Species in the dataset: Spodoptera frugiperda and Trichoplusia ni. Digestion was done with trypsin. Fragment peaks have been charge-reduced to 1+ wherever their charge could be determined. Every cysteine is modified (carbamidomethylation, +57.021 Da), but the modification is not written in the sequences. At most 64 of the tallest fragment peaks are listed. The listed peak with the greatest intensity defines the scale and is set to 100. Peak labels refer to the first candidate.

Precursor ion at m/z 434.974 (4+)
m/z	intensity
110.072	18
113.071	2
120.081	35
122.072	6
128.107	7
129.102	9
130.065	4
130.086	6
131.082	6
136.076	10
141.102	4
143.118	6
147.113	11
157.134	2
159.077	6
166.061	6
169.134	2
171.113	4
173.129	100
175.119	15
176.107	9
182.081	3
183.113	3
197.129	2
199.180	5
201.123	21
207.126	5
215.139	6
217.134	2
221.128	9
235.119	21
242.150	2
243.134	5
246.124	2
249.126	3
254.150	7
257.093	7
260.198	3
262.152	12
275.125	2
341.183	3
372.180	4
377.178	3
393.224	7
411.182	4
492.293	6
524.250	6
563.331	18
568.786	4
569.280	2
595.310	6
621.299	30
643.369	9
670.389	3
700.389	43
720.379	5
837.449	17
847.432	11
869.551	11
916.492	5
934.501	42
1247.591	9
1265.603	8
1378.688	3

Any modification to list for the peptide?
No.

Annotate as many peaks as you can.
175.119 = y(1)+, 393.224 = y(3)+, 492.293 = y(4)+, 563.331 = y(5)+, 700.389 = y(6)+, 837.449 = y(7)+, 934.501 = y(8)+, 568.786 = y(10)++, 1265.603 = y(11)+, 1378.688 = y(12)+, 201.123 = b(2)+, 1247.591 = y(11)-H2O+, 183.113 = b(2)-H2O+, 254.150 = b(3)-H2O+, 341.183 = b(4)-H2O+, 173.129 = a(2)+, 131.082 = internal-AS-CO, 143.118 = internal-AV-CO, 159.077 = internal-AS, 171.113 = internal-AV, 207.126 = internal-PH-CO, 215.139 = internal-LE-CO, 235.119 = internal-PH, 242.150 = internal-AVA, 243.134 = internal-LE, 275.125 = internal-HH, 372.180 = internal-PHH, 110.072 = imm H, 120.081 = imm F

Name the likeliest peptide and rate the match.
1) SIASLESDPHHAVAFR [0.99]

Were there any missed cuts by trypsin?
Missed sites: 0.

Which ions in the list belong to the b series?
b2.

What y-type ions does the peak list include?
y1, y3, y4, y5, y6, y7, y8, y10, y11 and y12.

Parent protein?
Uncharacterized protein C05D11.1-like (LOC118273517, A0A9R0EU95, Spodoptera frugiperda), residues 388 to 403 (other genes whose proteins hold it: 1).